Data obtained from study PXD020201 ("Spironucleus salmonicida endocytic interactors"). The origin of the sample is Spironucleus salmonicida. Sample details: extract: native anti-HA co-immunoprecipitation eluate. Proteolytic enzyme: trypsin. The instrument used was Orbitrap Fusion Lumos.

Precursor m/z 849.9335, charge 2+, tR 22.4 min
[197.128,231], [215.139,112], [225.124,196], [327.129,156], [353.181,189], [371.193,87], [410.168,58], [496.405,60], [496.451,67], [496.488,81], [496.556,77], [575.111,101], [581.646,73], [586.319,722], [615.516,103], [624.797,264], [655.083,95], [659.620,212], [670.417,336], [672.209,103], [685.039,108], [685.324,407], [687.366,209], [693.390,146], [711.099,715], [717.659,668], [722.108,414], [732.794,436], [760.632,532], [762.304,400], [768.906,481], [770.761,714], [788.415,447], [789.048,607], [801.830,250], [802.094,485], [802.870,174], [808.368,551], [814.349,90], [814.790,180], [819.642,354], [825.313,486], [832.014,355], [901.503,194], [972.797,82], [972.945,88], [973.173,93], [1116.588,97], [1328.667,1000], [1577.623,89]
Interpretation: EIQPDNTITTPDNIK
Match confidence: 90%
Elemental formula: C72H119N19O28; Error: +3.1 ppm; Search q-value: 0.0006; Organism: Spironucleus salmonicida
Peaks accounted for:
[197.128,231] (?), [215.139,112] (a2), [225.124,196] (b2-H2O), [327.129,156] (internal-PDN), [353.181,189] (b3-H2O), [371.193,87] (b3), [410.168,58] (?), [496.405,60] (?), [496.451,67] (?), [496.488,81] (?), [496.556,77] (?), [575.111,101] (?), [581.646,73] (?), [586.319,722] (y5), [615.516,103] (?), [624.797,264] (?), [655.083,95] (?), [659.620,212] (?), [670.417,336] (?), [672.209,103] (?), [685.039,108] (?), [685.324,407] (?), [687.366,209] (y6), [693.390,146] (?), [711.099,715] (?), [717.659,668] (?), [722.108,414] (?), [732.794,436] (?), [760.632,532] (?), [762.304,400] (?), [768.906,481] (?), [770.761,714] (?), [788.415,447] (y7), [789.048,607] (?), [801.830,250] (?), [802.094,485] (?), [802.870,174] (?), [808.368,551] (?), [814.349,90] (?), [814.790,180] (?), [819.642,354] (?), [825.313,486] (?), [832.014,355] (?), [901.503,194] (y8), [972.797,82] (?), [972.945,88] (?), [973.173,93] (?), [1116.588,97] (y10), [1328.667,1000] (y12), [1577.623,89] (?)